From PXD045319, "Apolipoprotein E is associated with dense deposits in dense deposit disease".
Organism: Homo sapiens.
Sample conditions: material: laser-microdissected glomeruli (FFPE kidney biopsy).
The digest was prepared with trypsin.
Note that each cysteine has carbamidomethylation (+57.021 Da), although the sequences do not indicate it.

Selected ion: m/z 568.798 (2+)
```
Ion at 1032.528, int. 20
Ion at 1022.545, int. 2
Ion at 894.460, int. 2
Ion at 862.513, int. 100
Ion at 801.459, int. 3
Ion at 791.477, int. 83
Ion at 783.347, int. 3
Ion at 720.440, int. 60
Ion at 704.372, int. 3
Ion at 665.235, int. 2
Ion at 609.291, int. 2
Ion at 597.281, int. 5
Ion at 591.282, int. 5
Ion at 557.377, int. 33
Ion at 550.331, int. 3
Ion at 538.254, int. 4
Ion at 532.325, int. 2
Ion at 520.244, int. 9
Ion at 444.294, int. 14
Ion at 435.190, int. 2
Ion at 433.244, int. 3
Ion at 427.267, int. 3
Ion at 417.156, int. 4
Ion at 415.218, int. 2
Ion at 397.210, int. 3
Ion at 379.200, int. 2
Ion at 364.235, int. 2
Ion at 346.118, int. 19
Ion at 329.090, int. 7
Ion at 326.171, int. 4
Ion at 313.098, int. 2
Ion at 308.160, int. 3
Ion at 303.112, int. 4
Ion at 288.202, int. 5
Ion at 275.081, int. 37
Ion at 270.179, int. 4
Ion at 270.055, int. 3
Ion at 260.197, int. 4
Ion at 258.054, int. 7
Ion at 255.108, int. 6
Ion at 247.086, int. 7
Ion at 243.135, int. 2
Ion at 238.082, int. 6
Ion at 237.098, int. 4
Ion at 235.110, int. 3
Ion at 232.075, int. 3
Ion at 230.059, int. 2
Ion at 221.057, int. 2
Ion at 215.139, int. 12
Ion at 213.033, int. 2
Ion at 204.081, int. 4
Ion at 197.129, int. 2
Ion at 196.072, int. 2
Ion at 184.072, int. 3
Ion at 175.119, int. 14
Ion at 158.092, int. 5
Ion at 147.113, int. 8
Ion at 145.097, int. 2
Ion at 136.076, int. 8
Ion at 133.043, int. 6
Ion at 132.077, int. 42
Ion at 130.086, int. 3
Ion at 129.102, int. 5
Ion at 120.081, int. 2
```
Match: NCAAYLK(fo)LR
Confidence in the match: probable, 90%
PTMs: formylation on K7; Elemental formula: C49H81N15O14S; Calculated monoisotopic mass: 1135.5808 Da; Measured neutral mass: 1135.581 Da
Fragment assignments:
  133.043 C(cam) immonium
  136.076 Y immonium
  158.092 y1-NH3
  175.119 y1
  204.081 CA-CO internal
  232.075 CA internal
  235.110 AY internal
  247.086 a2
  258.054 b2-NH3
  270.179 LK(fo) internal
  275.081 b2
  288.202 y2
  303.112 CAA internal
  329.090 b3-NH3
  346.118 b3
  417.156 b4
  427.267 y3-NH3
  433.244 YLK(fo) internal
  444.294 y3
  557.377 y4
  720.440 y5
  791.477 y6
  862.513 y7
  1022.545 y8